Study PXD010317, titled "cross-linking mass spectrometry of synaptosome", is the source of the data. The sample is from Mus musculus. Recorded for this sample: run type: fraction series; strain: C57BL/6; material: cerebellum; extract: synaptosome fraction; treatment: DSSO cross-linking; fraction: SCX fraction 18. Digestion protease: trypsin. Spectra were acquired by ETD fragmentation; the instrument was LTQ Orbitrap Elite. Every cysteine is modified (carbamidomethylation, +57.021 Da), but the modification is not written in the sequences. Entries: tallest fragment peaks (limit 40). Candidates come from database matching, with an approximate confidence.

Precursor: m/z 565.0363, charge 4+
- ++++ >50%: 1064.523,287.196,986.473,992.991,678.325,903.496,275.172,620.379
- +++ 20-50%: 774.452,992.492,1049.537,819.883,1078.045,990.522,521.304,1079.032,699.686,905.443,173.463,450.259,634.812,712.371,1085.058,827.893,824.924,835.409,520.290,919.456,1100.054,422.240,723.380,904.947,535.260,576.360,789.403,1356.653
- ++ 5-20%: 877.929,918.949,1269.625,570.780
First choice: SGLFVVGPESAGAHPGPACYRK (confident)
Theoretical neutral mass: 2256.1110 Da
Precursor mass error: +2.3 ppm
Backbone bonds with an ion: 16 of 21
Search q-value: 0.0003
Protein's organism: Mus musculus
Measured neutral mass: 2256.116 Da
Order not shown by the fragments: S1-G2, G7-P8, A11-G12, H14-P15, G16-P17
Peak labels: z2+ 287.196; z3+ 450.259; z7+ 835.409; z9++ 535.260; z10++ 570.780; z12++ 634.812; z13++ 678.325; z16++ 819.883; z18++ 918.949; z19++ 992.492; z20+++ 699.686; c3+ 275.172; c4+ 422.240; c5+ 521.304; c6+ 620.379; c8+ 774.452; c9+ 903.496; c10+ 990.522; c15++ 712.371; c17++ 789.403; c18++ 824.924; c19++ 904.947; c20++ 986.473; c21++ 1064.523; z12+H+ 1269.625; z13+H+ 1356.653; c19++ isotope 905.443; z18++ isotope 919.456; z19++ isotope 992.991